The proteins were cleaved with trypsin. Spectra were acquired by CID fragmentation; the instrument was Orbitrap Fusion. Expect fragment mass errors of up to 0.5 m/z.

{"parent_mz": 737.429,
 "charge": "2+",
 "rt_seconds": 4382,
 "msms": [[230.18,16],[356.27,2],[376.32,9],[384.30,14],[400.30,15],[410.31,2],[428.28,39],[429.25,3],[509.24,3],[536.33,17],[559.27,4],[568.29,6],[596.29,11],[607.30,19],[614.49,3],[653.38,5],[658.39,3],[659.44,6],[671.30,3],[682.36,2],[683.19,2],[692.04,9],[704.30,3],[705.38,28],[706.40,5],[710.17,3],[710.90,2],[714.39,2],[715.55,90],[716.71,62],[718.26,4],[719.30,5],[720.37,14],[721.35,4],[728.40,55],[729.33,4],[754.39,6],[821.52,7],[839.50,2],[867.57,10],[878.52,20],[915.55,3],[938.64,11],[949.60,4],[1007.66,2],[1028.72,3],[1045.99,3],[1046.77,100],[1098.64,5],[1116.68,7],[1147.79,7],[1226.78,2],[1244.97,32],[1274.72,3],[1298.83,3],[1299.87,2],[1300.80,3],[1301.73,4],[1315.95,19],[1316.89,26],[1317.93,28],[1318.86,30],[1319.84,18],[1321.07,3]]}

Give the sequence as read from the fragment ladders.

The neutral mass of the precursor (m/z 737.429, 2+) is 1472.843 Da.

The y ions, taken from the C-terminus, build up from water plus a proton (19.018):
y1 376.32: +357.30 = K(+229.16)
y2 536.33: +160.01 = C(+57.02)
y3 607.30: +70.97 = A
y4 720.37: +113.07 = L/I
y5 821.52: +101.15 = T
y6 878.52: +57.00 = G
y7 949.60: +71.08 = A
y8 1046.77: +97.17 = P
y9 1147.79: +101.02 = T
Last y -> MH+ (whole peptide): 326.06 = P with the terminal +229.16

Stepping through the b ions from the N-terminus, beginning from a proton (1.007):
b2 428.28: +427.27 = maybe P + T, or V + V, after taking off the terminal +229.16; order not shown
b4 596.29: +168.01 = maybe A + P; order not shown
b5 653.38: +57.09 = G
b6 754.39: +101.01 = T
b7 867.57: +113.18 = L/I
b8 938.64: +71.07 = A
b9 1098.64: +160.00 = C(+57.02)
Between the last b ion and the whole peptide (MH+ - H2O): 357.20 = K(+229.16)

Match: [TMT6plex]-PTPAGTLAC[Carbamidomethyl]K[TMT6plex], calculated mass 1472.843 Da. The steps do not tell L from I, so the letters chosen there are not shown by the ladders.

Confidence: 0.99
Assignments:
376.32: y1
400.30: a2
410.31: b2-H2O
428.28: b2
429.25: b2 iso1
536.33: y2
568.29: a4
596.29: b4
607.30: y3
653.38: b5
720.37: y4
721.35: y4 iso1
728.40: precursor-H2O^2
754.39: b6
821.52: y5
839.50: a7
867.57: b7
878.52: y6
938.64: b8
949.60: y7
1028.72: y8-H2O
1046.77: y8
1098.64: b9
1147.79: y9